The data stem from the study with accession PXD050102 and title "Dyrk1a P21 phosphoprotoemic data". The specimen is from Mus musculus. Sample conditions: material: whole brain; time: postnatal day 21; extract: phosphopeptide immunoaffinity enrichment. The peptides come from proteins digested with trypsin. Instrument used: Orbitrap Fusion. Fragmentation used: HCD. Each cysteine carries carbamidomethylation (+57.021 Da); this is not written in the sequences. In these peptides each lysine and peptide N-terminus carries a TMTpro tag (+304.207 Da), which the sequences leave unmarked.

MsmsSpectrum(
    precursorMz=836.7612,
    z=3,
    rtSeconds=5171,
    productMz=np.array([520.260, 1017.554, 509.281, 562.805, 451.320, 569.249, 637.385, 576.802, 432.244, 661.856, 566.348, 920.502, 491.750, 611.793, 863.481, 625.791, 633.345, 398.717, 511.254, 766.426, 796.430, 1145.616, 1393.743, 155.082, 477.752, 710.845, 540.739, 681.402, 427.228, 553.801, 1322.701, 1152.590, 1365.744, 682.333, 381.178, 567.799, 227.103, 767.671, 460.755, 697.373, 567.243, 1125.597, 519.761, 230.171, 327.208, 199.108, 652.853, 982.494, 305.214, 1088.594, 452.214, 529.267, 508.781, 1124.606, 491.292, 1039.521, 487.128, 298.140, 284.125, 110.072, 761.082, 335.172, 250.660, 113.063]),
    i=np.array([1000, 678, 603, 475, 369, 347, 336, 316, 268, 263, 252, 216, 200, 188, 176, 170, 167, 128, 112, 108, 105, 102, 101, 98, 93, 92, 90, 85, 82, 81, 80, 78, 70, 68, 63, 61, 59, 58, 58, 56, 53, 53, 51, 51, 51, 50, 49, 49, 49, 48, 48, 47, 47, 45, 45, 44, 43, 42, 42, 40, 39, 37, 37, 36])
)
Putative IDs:
1. GLS[Phospho]HDGEGLLGAPGPEADK (0.99)
Mods: phosphorylation on S3
Molecular formula: C93[13C]14H173N24[15N]4O38P
Monoisotopic mass: 2507.2554 Da
Error: +2.5 ppm
Bonds covered: 12 of 18
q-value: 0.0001
Species: Mus musculus
Measured neutral mass: 2507.262 Da
Residues the ladder does not order: G1-E7
Fragment matches: 110.072 imm H; 155.082 internal-PG; 199.108 internal-PE-CO; 227.103 internal-PE; 284.125 internal-GPE; 298.140 internal-PEA; 305.214 cleaved tag; 381.178 internal-PGPE; 398.717 b5-H3PO4++; 427.228 b6-H3PO4++; 432.244 y5++; 451.320 y1; 452.214 internal-PGPEA; 460.755 y6++; 491.750 b7-H3PO4++; 509.281 y7++; 520.260 b8-H3PO4++; 540.739 b7++; 566.348 y2; 567.243 internal-PGPEAD; 569.249 b8++; 576.802 b9-H3PO4++; 625.791 b9++; 633.345 b10-H3PO4++; 637.385 y3; 661.856 b11-H3PO4++; 681.402 b4-H3PO4; 682.333 b10++; 697.373 b12-H3PO4++; 710.845 b11++; 766.426 y4; 796.430 b5-H3PO4; 863.481 y5; 920.502 y6; 982.494 b7-H3PO4; 1017.554 y7; 1039.521 b8-H3PO4; 1088.594 y8; 1145.616 y9; 1152.590 b9-H3PO4; 1322.701 b11-H3PO4; 1393.743 b12-H3PO4